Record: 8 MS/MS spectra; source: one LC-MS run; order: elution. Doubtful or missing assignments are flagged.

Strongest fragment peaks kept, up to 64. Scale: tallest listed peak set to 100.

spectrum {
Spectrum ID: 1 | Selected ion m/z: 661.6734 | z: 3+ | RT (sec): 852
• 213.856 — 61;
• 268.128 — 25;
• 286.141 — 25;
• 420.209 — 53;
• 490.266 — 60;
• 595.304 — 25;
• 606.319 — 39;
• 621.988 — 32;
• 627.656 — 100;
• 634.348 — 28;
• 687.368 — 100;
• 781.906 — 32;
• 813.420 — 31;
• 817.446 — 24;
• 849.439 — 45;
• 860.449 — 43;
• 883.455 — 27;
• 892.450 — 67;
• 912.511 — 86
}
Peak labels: {"b3-H2O": 268.128, "b3": 286.141, "y4": 420.209, "y17^3": 595.304, "y18^3": 627.656, "y7": 687.368, "b15^2": 781.906, "y15^2": 813.420, "y17-H2O^2": 883.455, "y17^2": 892.450, "y9": 912.511}
Best candidate: TPSAGK(+72.02)AM(+15.99)HTPKPAVSGEK at M+1 - tentative, 40%

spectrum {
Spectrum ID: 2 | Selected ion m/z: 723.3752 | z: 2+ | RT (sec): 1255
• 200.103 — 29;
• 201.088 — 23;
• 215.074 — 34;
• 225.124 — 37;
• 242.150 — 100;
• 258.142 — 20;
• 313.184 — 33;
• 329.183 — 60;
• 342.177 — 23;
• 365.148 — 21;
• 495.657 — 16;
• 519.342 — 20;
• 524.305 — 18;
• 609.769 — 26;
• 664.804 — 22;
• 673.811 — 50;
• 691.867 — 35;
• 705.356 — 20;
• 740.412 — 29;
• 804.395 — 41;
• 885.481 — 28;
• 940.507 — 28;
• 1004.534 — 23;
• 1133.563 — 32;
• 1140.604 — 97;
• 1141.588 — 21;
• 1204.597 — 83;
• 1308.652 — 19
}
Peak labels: {"y2-H2O": 200.103, "y2-NH3": 201.088, "b2-NH3": 225.124, "b2": 242.150, "b3": 313.184, "y3": 365.148, "y7": 804.395, "b7": 885.481, "y8": 1004.534, "y9": 1133.563, "y10-CH4SO": 1140.604, "y10": 1204.597}
Best candidate: LQAEK(+72.02)SRPVM(+15.99)QA - fair, 75%

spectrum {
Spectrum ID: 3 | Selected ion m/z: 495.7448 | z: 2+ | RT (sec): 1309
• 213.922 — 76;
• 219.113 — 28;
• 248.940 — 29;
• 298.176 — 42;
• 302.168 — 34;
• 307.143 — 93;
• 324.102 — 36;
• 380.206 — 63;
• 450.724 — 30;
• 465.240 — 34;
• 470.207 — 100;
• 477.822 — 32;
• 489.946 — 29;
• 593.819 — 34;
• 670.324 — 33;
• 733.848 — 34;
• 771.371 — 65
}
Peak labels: {"b2": 219.113, "y2": 307.143, "internal YC(+57.02)": 324.102, "y3": 470.207, "y4": 670.324, "y5": 771.371}
Best candidate: AFTK(+72.02)YC(+57.02)K at M+1 - good, 90%
PTMs: lactylation on K4 and carbamidomethylation on C6
Protein match: Large ribosomal subunit protein uL3 (RPL3, P39023)
Location: 129-135
Protein's organism: Homo sapiens

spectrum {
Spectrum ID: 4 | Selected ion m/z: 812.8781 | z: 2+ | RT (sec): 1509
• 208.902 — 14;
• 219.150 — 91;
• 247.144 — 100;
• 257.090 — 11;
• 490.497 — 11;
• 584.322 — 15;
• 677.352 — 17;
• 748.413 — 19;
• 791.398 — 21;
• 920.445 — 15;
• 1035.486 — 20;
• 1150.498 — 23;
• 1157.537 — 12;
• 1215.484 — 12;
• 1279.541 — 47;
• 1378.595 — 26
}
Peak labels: {"a2": 219.150, "b2": 247.144, "y5": 677.352, "y6": 791.398, "y7": 920.445, "y8": 1035.486, "y9": 1150.498, "y10": 1279.541, "y11": 1378.595}
Best candidate: VFVEDDENSSQK(+72.02)R - good, 90%
PTMs: lactylation on K12
Protein match: Zinc finger and BTB domain-containing protein 21 (ZBTB21, Q9ULJ3)
Location: 135-147
Protein's organism: Homo sapiens

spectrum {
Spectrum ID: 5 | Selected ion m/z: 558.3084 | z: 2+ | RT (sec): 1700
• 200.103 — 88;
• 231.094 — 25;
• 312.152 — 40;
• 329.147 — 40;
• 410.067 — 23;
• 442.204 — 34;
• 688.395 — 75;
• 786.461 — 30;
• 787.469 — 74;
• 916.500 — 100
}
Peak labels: {"b2": 200.103, "b3": 329.147, "y5": 688.395, "y6": 787.469, "y7": 916.500}
Best candidate: AQEVAELK(+72.02)R - speculative, 35%

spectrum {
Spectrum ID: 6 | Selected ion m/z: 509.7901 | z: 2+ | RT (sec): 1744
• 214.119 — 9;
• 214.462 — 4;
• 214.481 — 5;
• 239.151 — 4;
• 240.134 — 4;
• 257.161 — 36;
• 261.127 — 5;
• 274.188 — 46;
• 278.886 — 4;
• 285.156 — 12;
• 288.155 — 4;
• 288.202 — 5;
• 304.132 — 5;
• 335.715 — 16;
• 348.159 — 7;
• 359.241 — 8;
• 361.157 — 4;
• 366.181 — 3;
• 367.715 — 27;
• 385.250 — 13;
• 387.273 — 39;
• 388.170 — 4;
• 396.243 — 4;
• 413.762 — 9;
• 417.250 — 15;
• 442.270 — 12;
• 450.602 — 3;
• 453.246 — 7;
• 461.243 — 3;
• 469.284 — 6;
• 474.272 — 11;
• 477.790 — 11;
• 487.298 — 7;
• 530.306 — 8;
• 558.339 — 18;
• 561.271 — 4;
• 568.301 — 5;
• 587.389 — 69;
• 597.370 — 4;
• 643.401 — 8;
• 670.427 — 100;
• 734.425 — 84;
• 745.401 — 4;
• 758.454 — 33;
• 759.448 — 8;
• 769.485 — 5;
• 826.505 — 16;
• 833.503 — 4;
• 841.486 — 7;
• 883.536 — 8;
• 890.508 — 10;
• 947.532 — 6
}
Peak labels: {"internal GGV": 214.119, "y2-NH3": 257.161, "y2": 274.188, "b4": 285.156, "internal GVM(+15.99)": 304.132, "y5-CH4SO^2": 335.715, "internal M(+15.99)K(+72.02)": 348.159, "internal GGVM(+15.99)": 361.157, "y5^2": 367.715, "y6-CH4SO^2": 385.250, "y3": 387.273, "y6^2": 417.250, "y8-CH4SO^2": 442.270, "internal M(+15.99)K(+72.02)I": 461.243, "y8^2": 474.272, "p-CH4SO^2": 477.790, "y4": 587.389, "y5-CH4SO": 670.427, "y5": 734.425, "y8-CH4SO": 883.536, "y7": 890.508, "y8": 947.532}
Best candidate: AGGVM(+15.99)K(+72.02)IVR - good, 90%
PTMs: oxidation on M5 and lactylation on K6
Protein match: Exosome complex exonuclease RRP44 (DIS3, Q9Y2L1)
Location: 13-21
Protein's organism: Homo sapiens

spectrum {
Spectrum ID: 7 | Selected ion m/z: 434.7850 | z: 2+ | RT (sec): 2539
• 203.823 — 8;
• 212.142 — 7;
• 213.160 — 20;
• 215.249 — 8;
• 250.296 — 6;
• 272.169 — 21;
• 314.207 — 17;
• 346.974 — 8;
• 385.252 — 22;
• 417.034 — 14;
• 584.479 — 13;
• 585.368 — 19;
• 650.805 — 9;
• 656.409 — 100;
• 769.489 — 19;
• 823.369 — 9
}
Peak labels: {"b2": 213.160, "y2": 272.169, "internal K(+72.02)I": 314.207, "y3": 385.252, "y4": 585.368, "y5": 656.409, "y6": 769.489}
Best candidate: VLAK(+72.02)IPR - fair, 75%

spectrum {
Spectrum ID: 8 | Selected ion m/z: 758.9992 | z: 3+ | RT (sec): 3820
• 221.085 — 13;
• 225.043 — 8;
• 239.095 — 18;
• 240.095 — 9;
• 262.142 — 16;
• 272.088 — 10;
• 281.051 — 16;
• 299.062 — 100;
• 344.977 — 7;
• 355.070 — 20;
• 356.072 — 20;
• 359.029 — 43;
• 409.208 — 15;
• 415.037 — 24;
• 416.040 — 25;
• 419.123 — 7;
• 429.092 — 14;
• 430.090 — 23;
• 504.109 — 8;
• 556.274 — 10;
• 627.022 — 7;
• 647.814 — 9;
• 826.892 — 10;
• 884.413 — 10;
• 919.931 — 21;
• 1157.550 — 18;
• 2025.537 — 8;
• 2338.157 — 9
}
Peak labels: {"y2": 262.142, "b3-H2O": 272.088, "y3": 409.208, "b4-H2O": 419.123, "y4": 556.274, "y12^2": 647.814, "y15^2": 826.892, "y16^2": 884.413, "y17^2": 919.931, "y11": 1157.550}
Best candidate: DSSM(+15.99)ADASK(+72.02)HGGGTESLFFDK - tentative, 40%

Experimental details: The sample under study is from Homo sapiens. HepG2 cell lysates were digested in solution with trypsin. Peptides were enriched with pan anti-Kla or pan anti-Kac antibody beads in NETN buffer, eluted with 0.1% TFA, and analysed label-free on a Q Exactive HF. Conditions of this sample: strain: HepG2; material: cells; health: hepatoblastoma; genotype: SIRT1 knockout; extract: lysine lactylation peptide enrichment (pan anti-Kla). Proteins were subjected to digestion with trypsin. Data were collected with HCD fragmentation on Q Exactive HF.